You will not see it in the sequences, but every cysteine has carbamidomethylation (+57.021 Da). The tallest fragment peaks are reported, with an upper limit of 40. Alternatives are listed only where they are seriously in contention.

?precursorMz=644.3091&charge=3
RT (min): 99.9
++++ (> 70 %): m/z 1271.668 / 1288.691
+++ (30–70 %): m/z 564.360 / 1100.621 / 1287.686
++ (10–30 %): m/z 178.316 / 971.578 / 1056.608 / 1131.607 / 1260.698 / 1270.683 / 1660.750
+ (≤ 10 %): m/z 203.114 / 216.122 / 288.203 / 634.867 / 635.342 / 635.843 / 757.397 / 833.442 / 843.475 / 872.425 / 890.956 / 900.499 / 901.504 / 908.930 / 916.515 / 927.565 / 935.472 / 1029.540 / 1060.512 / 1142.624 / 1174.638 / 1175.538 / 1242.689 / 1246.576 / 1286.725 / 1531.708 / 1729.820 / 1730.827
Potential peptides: {"QGTPVAQMTEDAVDAERL": "90%"}
Formula: C79H131N23O31S | Calculated mass: 1929.9102 Da | Precursor error: -2.4 ppm | Explained intensity: 9% | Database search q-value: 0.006 | From protein: Complement C3 (C3, P01024) | Protein positions: 983-1000 | Observed mass: 1929.905 Da | Residues whose order the peaks leave open: Q1-G2, T3-E10, V13-A15
Interpreted peaks: 1660.750 = c16, 1730.827 = z16+H, 1729.820 = z16, 908.930 = c17++, 1060.512 = c10, 872.425 = z8, 203.114 = c2, 1246.576 = c12, 1531.708 = c15, 1175.538 = c11, 757.397 = z7, 288.203 = y2

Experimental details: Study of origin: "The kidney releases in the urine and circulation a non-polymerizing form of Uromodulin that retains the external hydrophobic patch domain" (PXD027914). In terms of species, the sample is from Homo sapiens. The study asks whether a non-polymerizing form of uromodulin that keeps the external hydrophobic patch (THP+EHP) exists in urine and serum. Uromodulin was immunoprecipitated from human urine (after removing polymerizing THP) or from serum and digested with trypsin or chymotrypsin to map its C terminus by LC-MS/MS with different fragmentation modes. Sample details: method: Orbitrap Fusion Lumos, chymotrypsin digest, EThcD. The enzyme used for digestion was chymotrypsin. The fragmentation method was EThcD.